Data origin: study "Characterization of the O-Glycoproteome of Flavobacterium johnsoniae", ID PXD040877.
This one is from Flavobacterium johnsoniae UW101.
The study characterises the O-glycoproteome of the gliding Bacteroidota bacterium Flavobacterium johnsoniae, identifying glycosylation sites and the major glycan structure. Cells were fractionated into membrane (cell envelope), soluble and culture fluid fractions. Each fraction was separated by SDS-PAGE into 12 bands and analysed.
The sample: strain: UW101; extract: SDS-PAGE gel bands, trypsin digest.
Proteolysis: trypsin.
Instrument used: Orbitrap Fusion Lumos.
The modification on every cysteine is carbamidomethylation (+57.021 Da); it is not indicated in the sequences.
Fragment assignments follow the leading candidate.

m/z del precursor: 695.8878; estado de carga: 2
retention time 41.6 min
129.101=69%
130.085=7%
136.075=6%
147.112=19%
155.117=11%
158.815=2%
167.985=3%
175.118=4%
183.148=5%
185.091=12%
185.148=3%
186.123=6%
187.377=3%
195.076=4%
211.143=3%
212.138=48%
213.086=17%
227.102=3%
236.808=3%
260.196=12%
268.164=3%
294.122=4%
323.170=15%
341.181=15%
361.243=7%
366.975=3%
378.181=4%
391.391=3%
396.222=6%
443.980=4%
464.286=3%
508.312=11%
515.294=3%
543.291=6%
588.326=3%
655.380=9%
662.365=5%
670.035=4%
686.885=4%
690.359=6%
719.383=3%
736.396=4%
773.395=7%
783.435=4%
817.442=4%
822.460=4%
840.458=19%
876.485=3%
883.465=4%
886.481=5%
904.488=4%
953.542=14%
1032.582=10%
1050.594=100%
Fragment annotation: 147.112 (y1 +K), 260.196 (y2 +L), 361.243 (y3 +T), 508.312 (y4 +F), 655.380 (y5 +F), 783.435 (y6 +Q), 840.458 (y7 +G), 953.542 (y8 +L), 1050.594 (y9 +P), 213.086 (b2 +(+26.02)-EG), 341.181 (b3 +K), 736.396 (b7), 883.465 (b8 +F), 129.101 (y1-18), 130.085 (y1-17), 1032.582 (y9-18), 195.076 (b2-18), 323.170 (b3-18), 185.091 (a2), 686.885 (precursor-18^2), 183.148 (internal PL-28), 186.123 (internal GK), 211.143 (internal PL), 268.164 (internal PLG), 396.222 (internal PLGQ), 543.291 (internal PLGQF), 690.359 (internal PLGQFF)
Proposed peptide: (+26.02)-EGKPLGQFFTLK (85%); alternatively anything else (15%)
PTMs: an acetaldehyde adduct on the N-terminus | Theoretical neutral mass: 1389.7656 Da | Bonds covered: 10 of 11 | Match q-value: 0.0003 | Source protein: SusC-like TonB-dependent receptor (Fjoh_3127, A5FF77) | Taxon: Flavobacterium johnsoniae | Order not shown by the fragments: E1-G2